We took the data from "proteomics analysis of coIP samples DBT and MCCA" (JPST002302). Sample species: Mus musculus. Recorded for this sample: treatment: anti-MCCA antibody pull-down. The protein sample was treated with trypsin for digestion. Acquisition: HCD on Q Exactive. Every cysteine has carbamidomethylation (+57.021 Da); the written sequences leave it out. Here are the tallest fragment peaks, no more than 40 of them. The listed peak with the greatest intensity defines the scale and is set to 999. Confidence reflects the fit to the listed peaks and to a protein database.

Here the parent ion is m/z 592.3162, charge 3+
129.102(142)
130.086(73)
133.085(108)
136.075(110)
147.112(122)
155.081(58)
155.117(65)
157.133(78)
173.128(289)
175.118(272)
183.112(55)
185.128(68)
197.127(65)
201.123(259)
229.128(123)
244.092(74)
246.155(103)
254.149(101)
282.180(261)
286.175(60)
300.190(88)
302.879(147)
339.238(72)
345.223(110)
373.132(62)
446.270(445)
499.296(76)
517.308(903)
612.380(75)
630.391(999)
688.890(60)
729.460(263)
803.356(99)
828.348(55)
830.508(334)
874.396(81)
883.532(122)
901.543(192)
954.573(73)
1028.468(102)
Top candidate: ISVMGGEQ[Deamidated]AATVLATVAR [0.90]
PTMs: deamidation on Q8 | Molecular formula: C75H131N21O26S | Calculated mass: 1773.9295 Da | Mass error: -1.5 ppm | Intensity explained: 83% | Bonds covered: 12 of 17 | Taxon: Mus musculus | Observed mass: 1773.927 Da
Assignments:
- y6, 630.391
- y5, 517.308
- y4, 446.270
- y8, 830.508
- a2, 173.128
- y1, 175.118
- y7, 729.460
- b3-H2O, 282.180
- b2, 201.123
- y9, 901.543
- y2-NH3, 229.128
- y9-H2O, 883.532
- y3, 345.223
- y2, 246.155
- b11-H2O, 1028.468
- b8, 803.356
- b3, 300.190
- b9, 874.396
- LA-CO internal, 157.133
- y5-H2O, 499.296
- y6-H2O, 612.380
- GGE internal, 244.092
- y10-H2O, 954.573
- LA internal, 185.128
- GGEQ[Deamidated] internal, 373.132
- LAT internal, 286.175
- b2-H2O, 183.112